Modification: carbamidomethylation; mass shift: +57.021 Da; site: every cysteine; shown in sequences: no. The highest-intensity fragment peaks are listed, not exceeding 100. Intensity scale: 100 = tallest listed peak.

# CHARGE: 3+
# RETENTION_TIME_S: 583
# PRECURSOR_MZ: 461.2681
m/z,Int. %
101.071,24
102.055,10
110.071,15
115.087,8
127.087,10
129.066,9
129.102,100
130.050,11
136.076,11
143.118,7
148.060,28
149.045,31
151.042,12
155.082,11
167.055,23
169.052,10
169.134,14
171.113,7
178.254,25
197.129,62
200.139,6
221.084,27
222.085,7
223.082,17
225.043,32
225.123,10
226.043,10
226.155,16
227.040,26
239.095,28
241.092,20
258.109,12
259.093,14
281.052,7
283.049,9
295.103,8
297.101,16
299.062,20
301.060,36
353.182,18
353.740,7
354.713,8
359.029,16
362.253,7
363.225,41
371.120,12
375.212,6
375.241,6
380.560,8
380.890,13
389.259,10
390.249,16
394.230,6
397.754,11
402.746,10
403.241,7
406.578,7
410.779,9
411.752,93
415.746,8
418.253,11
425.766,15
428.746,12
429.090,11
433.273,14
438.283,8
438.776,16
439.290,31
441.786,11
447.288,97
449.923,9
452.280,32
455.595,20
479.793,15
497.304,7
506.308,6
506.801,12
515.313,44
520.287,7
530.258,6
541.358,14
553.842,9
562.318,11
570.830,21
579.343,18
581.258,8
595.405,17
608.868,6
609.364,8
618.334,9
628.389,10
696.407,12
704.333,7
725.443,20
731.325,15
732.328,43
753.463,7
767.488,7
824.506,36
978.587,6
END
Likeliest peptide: [Gln->pyro-Glu]-QIQAKRAAKKQE
Reliability: very high
Monoisotopic mass: 1380.7837 Da
Backbone bonds with an ion: 8 of 11
Protein's organism: Homo sapiens
Measured neutral mass: 1380.782 Da
Order taken from the database: Q1-I2, A7-K9
Annotation: 148.06 (y1) | 415.75 (y7^2+) | 479.79 (y8^2+) | 515.31 (y9^2+) | 579.34 (y10^2+) | 225.12 (b2) | 353.18 (b3) | 354.71 (b6^2+) | 978.59 (b9) | 553.84 (b10^2+) | 130.05 (y1-H2O) | 258.11 (y2-H2O) | 259.09 (y2-NH3) | 506.31 (y9-H2O^2+) | 506.80 (y9-NH3^2+) | 570.83 (y10-NH3^2+) | 608.87 (b11-H2O^2+) | 609.36 (b11-NH3^2+) | 197.13 (a2) | 455.60 (precursor-NH3^3+) | 101.07 (imm Q) | 102.06 (imm E)

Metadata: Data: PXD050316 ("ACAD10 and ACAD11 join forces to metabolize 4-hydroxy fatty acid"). Taxon: Homo sapiens. HA/SBP-tagged ACAD10 affinity-purified from HepG2 lysate with anti-HA or streptavidin beads; S-Trap digestion with trypsin/LysC; nano-LC reversed-phase C18 gradient; Orbitrap Fusion Lumos DDA with HCD, Orbitrap MS1/MS2; Proteome Discoverer Sequest search. Conditions of this sample: material: cell lysate affinity pull-down; extract: anti-HA pull-down. Run on Orbitrap Fusion Lumos, fragmented with HCD.